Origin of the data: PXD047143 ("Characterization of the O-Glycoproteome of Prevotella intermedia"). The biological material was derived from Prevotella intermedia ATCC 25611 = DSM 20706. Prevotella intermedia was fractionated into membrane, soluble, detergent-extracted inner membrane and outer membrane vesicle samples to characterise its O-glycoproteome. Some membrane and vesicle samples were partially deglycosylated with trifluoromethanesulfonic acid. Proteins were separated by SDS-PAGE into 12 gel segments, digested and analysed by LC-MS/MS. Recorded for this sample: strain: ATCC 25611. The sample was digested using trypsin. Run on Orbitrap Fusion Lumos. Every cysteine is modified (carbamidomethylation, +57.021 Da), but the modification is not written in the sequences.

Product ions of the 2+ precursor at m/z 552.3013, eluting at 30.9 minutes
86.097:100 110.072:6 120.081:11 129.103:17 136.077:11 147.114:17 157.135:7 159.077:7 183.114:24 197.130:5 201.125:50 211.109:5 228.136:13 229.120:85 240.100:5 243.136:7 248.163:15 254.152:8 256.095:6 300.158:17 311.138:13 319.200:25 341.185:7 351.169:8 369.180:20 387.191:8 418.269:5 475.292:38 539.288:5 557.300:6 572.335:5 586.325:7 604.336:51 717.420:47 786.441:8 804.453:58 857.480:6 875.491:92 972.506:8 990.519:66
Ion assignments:
y1 147.11
y2 248.16
y3 319.20
y4 418.27
y5 475.29
y6 604.34
y7 717.42
y8 804.45
y9 875.49
y10 990.52
b2 229.12
b3 300.16
b4 387.19
y1-H2O 129.10
y6-H2O 586.33
y8-H2O 786.44
y9-H2O 857.48
y10-H2O 972.51
b2-H2O 211.11
b4-H2O 369.18
a2 201.13
internal AS 159.08
internal GVA 228.14
internal LE 243.14
immonium L/I 86.10
Putative IDs: {"LN[Deamidated]ASLEGVATK": 0.99}
Calculated mass: 1102.5870 Da | Precursor mass error: +0.9 ppm | Bond coverage: 10 of 10 | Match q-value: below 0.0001 | Neutral mass: 1102.588 Da